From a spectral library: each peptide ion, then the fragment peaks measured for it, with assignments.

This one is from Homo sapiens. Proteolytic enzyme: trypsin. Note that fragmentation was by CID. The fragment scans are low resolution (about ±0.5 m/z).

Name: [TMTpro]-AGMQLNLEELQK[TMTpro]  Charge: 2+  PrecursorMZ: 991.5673
376.3	18	b1+
451.5	62	y1+
536.4	20	a3+
562.5	21	?
564.5	33	b3+
579.5	33	y2+
692.6	91	b4+ or y3+
731.6	27	?
777.7	17	a5+
805.6	35	b5+
821.7	57	y4+
839.7	26	?
847.7	18	?
862.7	38	?
863.6	33	?
870.4	17	?
919.7	54	b6+
940.9	64	?
941.7	77	?
942.5	46	?
946.3	30	?
947.4	22	?
948.6	19	?
950.7	66	y5+
953.5	19	?
959.6	90	?
960.5	60	?
961.5	21	?
967.3	19	?
969.8	27	?
970.9	69	?
973.8	23	?
974.8	25	?
983.0	63	precursor-H2O++
1032.8	42	b7+
1041.3	18	?
1042.3	37	?
1064.0	36	y6+
1066.5	23	?
1067.6	62	?
1116.2	20	?
1119.9	60	?
1120.9	47	?
1161.9	77	b8+
1177.9	66	y7+
1269.7	19	?
1291.0	100	y8+
1291.9	17	y8+ isotope
1404.0	60	b10+
1411.2	31	?
1412.0	28	?
1419.1	26	y9+
1532.2	88	b11+
1550.2	19	y10+
1607.2	46	y11+
1753.3	17	?
1821.4	37	?
1822.4	62	?
1823.4	37	?
1824.4	39	?
1825.4	40	?
1826.4	66	?
1827.4	48	?
1828.3	29	?
Estimated confidence: secure

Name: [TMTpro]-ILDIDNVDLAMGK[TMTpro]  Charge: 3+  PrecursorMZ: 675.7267
388.4	2	?
412.4	1	?
444.2	1	?
450.3	2	?
451.4	17	y1+
452.4	2	y1+ isotope
490.5	2	?
495.0	4	b6++
507.5	5	?
508.4	78	y2+
509.4	9	y2+ isotope
522.5	1	?
530.5	1	?
531.4	2	?
544.5	23	b7++
593.2	5	?
594.0	2	?
601.2	1	?
601.9	13	b8++
602.5	5	?
621.4	2	y3-H2O+
638.6	2	?
639.4	33	y3+
640.5	6	y3+ isotope
646.4	2	b3+
649.5	2	b9-H2O++
657.8	1	?
658.4	29	b9++
659.1	9	?
660.2	2	?
685.1	5	b10-H2O++
686.1	1	?
691.6	1	?
692.7	2	?
693.9	100	b10++
694.5	51	?
695.5	1	?
710.5	12	y4+
711.6	3	y4+ isotope
750.6	2	b11-H2O++
759.4	32	b11++ or b4+
760.1	18	?
779.1	1	?
788.1	30	b12++
789.1	2	?
874.6	2	?
875.8	1	?
938.6	2	y6+
988.6	3	b6+
989.7	1	b6+ isotope
1087.7	2	b7+
1202.8	6	b8+
1203.8	2	b8+ isotope
Estimated confidence: secure

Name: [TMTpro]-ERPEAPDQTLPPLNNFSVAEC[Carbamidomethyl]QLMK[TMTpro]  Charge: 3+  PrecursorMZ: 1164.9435
451.5	5	y1+
550.5	7	b7++
582.5	6	y2+
643.1	3	?
655.8	3	?
665.1	6	b9++
695.6	4	y3+
699.8	3	?
707.6	3	?
712.7	4	?
721.7	15	b10++
770.3	4	?
816.7	3	b4+
887.7	3	b5+
932.4	4	b14++
983.8	7	y5+
984.8	3	?
989.4	4	b15++
1018.1	7	?
1018.8	8	?
1027.0	100	?
1028.4	4	?
1062.9	8	b16++
1075.0	8	?
1083.6	5	?
1097.4	6	?
1098.4	3	?
1099.8	8	b7+
1100.7	5	b7+ isotope
1106.6	4	?
1112.8	6	y6+
1113.7	4	y6+ isotope
1125.1	2	?
1138.0	3	?
1147.1	7	?
1183.9	11	y7+
1184.9	3	y7+ isotope
1191.7	5	?
1198.2	3	?
1256.2	8	?
1283.0	3	?
1329.0	4	b9+
1336.1	3	b21++
1370.1	5	?
1398.1	4	?
1400.4	7	?
1414.1	4	?
1415.2	2	?
1424.1	2	?
1441.1	3	?
1442.1	40	b10+
1443.1	25	b10+ isotope
1444.1	3	?
1456.8	9	?
1457.6	3	?
1522.4	9	?
1531.0	4	?
1539.0	2	b11+
1631.3	3	?
1667.0	5	?
1668.0	4	?
1669.0	4	?
1669.8	9	?
1670.8	3	?
Estimated confidence: secure

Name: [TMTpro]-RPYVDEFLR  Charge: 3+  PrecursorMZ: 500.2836
175.2	8	y1+
231.3	6	b1++
271.3	8	y2-NH3+
304.4	4	?
307.7	6	?
323.4	24	?
338.8	8	?
388.3	5	?
395.4	5	?
419.6	12	?
431.5	6	?
435.4	17	y3+
436.5	6	y3+ isotope
442.5	5	?
444.4	6	?
451.5	30	?
452.4	13	?
461.7	7	?
466.7	6	?
467.7	7	?
468.5	100	b5++
476.4	6	?
477.4	4	?
478.8	13	?
479.6	10	?
480.6	5	?
482.5	9	?
484.6	9	?
485.5	6	?
486.5	7	?
488.2	19	?
489.2	11	?
491.5	18	?
494.3	16	?
523.7	10	?
524.6	25	?
533.0	35	b6++
548.6	7	?
564.5	49	y4+
565.4	8	y4+ isotope
606.6	47	b7++
614.5	5	?
618.7	4	?
635.5	4	?
645.6	5	?
649.0	10	?
660.9	6	?
661.6	6	?
663.1	58	b8++
664.1	7	?
669.8	66	?
670.7	21	?
671.8	76	?
672.8	78	?
679.5	18	y5+
680.4	5	y5+ isotope
683.8	6	?
684.7	10	?
685.8	12	?
686.8	12	?
704.6	9	b3-NH3+
778.6	7	y6+
854.7	8	?
1038.8	12	y8+
Estimated confidence: secure